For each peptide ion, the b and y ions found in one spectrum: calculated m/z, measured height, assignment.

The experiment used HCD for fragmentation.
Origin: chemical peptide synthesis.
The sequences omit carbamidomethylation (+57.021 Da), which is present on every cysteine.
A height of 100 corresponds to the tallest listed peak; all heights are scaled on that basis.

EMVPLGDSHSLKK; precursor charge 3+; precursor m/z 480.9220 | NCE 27
	147.113:3.0 y1+
	261.090:10.0 b2+
	350.211:2.0 y6++
	360.159:1.0 b3+
	436.235:8.0 y8++
	475.324:1.0 y4+
	492.777:8.0 y9++
	541.304:100.0 y10++
	590.838:11.0 y11++
	699.415:3.0 y6+
	871.463:11.0 y8+
	984.547:4.0 y9+

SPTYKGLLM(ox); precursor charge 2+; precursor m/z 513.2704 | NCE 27
	166.053:100.0 y1+
	185.092:40.0 b2+
	279.137:31.0 y2+
	286.140:8.0 b3+
	370.704:1.0 y6++
	392.221:1.0 y3+
	421.228:9.0 y7++
	430.747:3.0 b8++
	449.243:5.0 y4+
	469.754:98.0 y8++
	577.338:18.0 y5+
	634.320:3.0 b6+
	740.401:26.0 y6+
	747.404:14.0 b7+
	841.449:44.0 y7+
	860.488:24.0 b8+
	938.502:2.0 y8+

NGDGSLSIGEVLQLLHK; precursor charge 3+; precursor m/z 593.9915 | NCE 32
	147.113:18.0 y1+
	172.072:52.0 b2+
	284.172:44.0 y2+
	287.099:21.0 b3+
	344.120:5.0 b4+
	376.245:6.0 y6++
	397.256:25.0 y3+
	425.779:9.0 y7++
	431.152:2.0 b5+
	490.300:4.0 y8++
	510.340:24.0 y4+
	518.811:30.0 y9++
	544.236:2.0 b6+
	575.353:23.0 y10++
	618.869:44.0 y11++
	631.268:2.0 b7+
	638.398:36.0 y5+
	675.411:18.0 y12++
	718.927:8.0 y13++
	747.438:14.0 y14++
	751.482:61.0 y6+
	801.374:2.0 b9+
	804.951:4.0 y15++
	850.551:32.0 y7+
	930.416:2.0 b10+
	979.594:17.0 y8+
	1036.615:100.0 y9+
	1149.699:17.0 y10+
	1236.731:19.0 y11+

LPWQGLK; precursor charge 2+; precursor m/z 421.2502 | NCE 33
	147.113:20.0 y1+
	211.144:5.0 b2+
	260.197:4.0 y2+
	317.218:19.0 y3+
	364.708:100.0 y6++
	397.223:1.0 b3+
	445.277:25.0 y4+
	582.303:8.0 b5+
	631.356:70.0 y5+
	728.409:54.0 y6+

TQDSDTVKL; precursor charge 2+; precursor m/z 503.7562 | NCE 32
	132.102:7.0 y1+
	230.114:50.0 b2+
	260.197:63.0 y2+
	345.140:11.0 b3+
	359.265:10.0 y3+
	432.173:1.0 b4+
	453.232:5.0 y8++
	460.313:12.0 y4+
	547.199:3.0 b5+
	575.340:6.0 y5+
	648.247:3.0 b6+
	662.372:22.0 y6+
	777.399:100.0 y7+
	875.411:2.0 b8+
	905.457:7.0 y8+

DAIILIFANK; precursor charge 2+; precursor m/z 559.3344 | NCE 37
	147.113:14.0 y1+
	187.071:68.0 b2+
	261.156:75.0 y2+
	300.155:100.0 b3+
	332.193:74.0 y3+
	413.239:25.0 b4+
	479.261:86.0 y4+
	526.324:5.0 b5+
	592.345:51.0 y5+
	705.429:68.0 y6+
	818.513:49.0 y7+
	931.598:5.0 y8+

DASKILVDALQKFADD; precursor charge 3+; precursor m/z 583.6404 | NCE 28
	134.045:53.0 y1+
	187.071:43.0 b2+
	249.072:60.0 y2+
	362.169:14.0 y6++
	418.711:26.0 y7++
	421.735:30.0 b8++
	457.253:24.0 b9++
	515.282:19.0 b5+
	595.272:65.0 y5+
	628.366:44.0 b6+
	723.331:100.0 y6+
	727.435:37.0 b7+
	750.925:20.0 b14++
	808.438:45.0 b15++
	836.415:43.0 y7+
	842.462:51.0 b8+
	907.452:15.0 y8+
	913.499:85.0 b9+
	1022.479:24.0 y9+
	1026.583:16.0 b10+
	1154.642:12.0 b11+